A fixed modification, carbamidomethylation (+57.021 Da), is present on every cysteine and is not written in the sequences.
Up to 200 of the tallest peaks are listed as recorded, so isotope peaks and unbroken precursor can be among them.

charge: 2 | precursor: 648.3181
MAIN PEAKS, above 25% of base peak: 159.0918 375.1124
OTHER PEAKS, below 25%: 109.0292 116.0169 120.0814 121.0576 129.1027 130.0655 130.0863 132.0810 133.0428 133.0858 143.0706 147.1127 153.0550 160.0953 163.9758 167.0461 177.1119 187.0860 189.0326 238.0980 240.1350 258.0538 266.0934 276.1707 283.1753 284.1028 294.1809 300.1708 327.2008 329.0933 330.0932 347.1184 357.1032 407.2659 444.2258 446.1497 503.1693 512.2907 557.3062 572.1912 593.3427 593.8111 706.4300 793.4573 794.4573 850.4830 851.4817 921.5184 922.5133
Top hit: [+27.9949]-CWAGSLWLFK
Reliability: 90%
Could also be: none
Mods: formylation on the N-terminus
Molecular formula: C63H86N14O14S
Theoretical neutral mass: 1294.6169 Da
Precursor mass error: +3.7 ppm
Matched intensity: 70%
Bonds covered: 9 of 9
Protein match: Methylosome protein WDR77 (WDR77, Q9BQA1)
Order taken from the database: none
Annotation: 159.0918 [imm W], 375.1124 [b2], 850.4830 [y7], 294.1809 [y2], 921.5184 [y8], 147.1127 [y1], 407.2659 [y3], 357.1032 [b2-H2O], 347.1184 [a2], 129.1027 [y1-H2O], 851.4817 [y7 isotope], 446.1497 [b3], 593.3427 [y4], 120.0814 [imm F], 276.1707 [y2-H2O], 572.1912 [b5-H2O], 130.0863 [y1-NH3], 160.0953 [imm W isotope], 300.1708 [internal LW], 444.2258 [internal GSLW], 793.4573 [y6], 706.4300 [y5], 794.4573 [y6 isotope], 189.0326 [b1], 503.1693 [b4], 133.0428 [imm C(cam)]

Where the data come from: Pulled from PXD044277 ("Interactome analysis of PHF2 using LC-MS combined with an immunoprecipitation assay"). Sample from Homo sapiens. HepG2 cells transfected with Flag/SBP-PHF2; anti-Flag or streptavidin affinity pull-down; SDS-PAGE, in-gel reduction, alkylation and trypsin digestion; nanoLC (Easy nLC-1000) Q Exactive, data-dependent top-20 MS/MS, 70 min gradient. Conditions of this sample: strain: HepG2; material: cells; genotype: overexpression of Flag/SBP-tagged PHF2; extract: anti-Flag affinity pull-down; treatment: bait: Flag/SBP-PHF2. The enzyme used for digestion was trypsin. Instrument: Q Exactive (fragmentation by HCD).